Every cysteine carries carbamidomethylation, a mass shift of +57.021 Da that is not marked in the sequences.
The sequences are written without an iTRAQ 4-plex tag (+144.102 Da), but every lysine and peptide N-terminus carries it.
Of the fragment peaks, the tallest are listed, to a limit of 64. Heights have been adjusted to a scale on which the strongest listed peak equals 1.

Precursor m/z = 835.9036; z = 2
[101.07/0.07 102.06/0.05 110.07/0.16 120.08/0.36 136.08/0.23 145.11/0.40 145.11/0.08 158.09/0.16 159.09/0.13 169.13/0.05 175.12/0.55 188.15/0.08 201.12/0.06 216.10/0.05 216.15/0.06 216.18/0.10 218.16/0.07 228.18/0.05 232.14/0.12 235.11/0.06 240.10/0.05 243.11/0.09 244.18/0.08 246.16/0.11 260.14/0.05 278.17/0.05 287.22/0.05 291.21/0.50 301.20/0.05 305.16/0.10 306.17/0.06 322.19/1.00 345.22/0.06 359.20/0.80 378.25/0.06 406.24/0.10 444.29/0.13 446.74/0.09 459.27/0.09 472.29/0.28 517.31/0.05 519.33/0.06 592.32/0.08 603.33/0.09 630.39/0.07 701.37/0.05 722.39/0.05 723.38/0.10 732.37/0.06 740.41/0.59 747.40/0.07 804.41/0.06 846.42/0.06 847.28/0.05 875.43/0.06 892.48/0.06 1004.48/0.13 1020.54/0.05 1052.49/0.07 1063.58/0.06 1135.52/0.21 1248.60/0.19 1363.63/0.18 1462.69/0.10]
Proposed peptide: VDIMENQIM[Oxidation]DFR
How sure: high, 99%
Modified residues: oxidation on M9
Formula: C68[13C]3H115N18[15N]O23S2
Theoretical neutral mass: 1669.7926 Da
Error: +0.1 ppm
Explained intensity: 55%
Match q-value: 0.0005
Source protein: Glutathione S-transferase Mu 5 (Gstm5, P48774)
Protein positions: 100-111
Taxon: Mus musculus
Observed mass: 1669.793 Da
Fragment matches: 101.07 = imm(Q), 102.06 = imm(E), 120.08 = imm(F), 145.11 = intact tag, 158.09 = y1-NH3, 175.12 = y1, 216.18 = a1, 243.11 = internal NQ, 244.18 = b1, 305.16 = y2-NH3, 322.19 = y2, 359.20 = b2, 444.29 = a3, 472.29 = b3, 603.33 = b4, 732.37 = b5, 846.42 = b6, 875.43 = y7-CH4SO, 1004.48 = y8-CH4SO, 1135.52 = y9-CH4SO, 1248.60 = y10-CH4SO, 1363.63 = y11-CH4SO

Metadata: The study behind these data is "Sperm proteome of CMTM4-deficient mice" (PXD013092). Origin (species): Mus musculus. Sample details: material: sperm; itraq mix: Cmtm4 knockout and wild type. The enzyme used for digestion was trypsin. Measured on Q Exactive.